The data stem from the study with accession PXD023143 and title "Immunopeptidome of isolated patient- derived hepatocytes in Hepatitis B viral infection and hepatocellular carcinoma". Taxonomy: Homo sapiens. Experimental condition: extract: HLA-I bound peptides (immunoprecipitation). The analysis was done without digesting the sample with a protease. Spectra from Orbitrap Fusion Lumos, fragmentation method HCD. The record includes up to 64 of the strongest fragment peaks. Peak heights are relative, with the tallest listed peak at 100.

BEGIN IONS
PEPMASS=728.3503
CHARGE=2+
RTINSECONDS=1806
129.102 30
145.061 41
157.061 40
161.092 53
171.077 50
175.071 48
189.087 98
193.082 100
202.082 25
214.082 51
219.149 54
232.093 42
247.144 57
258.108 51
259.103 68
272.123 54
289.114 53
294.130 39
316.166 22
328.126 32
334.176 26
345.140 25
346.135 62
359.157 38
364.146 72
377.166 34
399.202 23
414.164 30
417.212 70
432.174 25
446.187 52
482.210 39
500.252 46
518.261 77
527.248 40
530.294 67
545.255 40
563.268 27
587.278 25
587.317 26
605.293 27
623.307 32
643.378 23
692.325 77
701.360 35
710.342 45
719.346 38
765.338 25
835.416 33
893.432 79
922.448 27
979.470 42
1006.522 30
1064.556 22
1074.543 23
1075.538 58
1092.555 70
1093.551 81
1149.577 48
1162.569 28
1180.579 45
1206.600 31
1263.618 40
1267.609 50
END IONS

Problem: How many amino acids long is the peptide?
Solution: Residue count: 17.

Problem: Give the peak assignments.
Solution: 193.082: y2, 364.146: y5, 765.338: y10, 893.432: y11, 1006.522: y12, 1093.551: y13, 1180.579: y14, 1267.609: y15, 189.087: b2, 563.268: b6, 835.416: b9, 922.448: b10, 979.470: b11, 1092.555: b12, 1149.577: b13, 1206.600: b14, 1263.618: b15, 175.071: y2-H2O, 232.093: y3-H2O, 289.114: y4-H2O, 346.135: y5-H2O, 1162.569: y14-H2O, 171.077: b2-H2O, 258.108: b3-H2O, 345.140: b4-H2O, 432.174: b5-H2O, 545.255: b6-H2O, 1074.543: b12-H2O, 623.307: b15-H2O 2+, 161.092: a2, 1064.556: a12, 719.346: precursor-H2O 2+, 145.061: internal GS, 202.082: internal GGS, 259.103: internal GGGS

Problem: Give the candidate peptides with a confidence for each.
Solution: {"TSSSSIKGSSGLGGGSS": "99%"}

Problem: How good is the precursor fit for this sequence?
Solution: The mass error is +0.8 ppm, as the calculated m/z is 728.3497.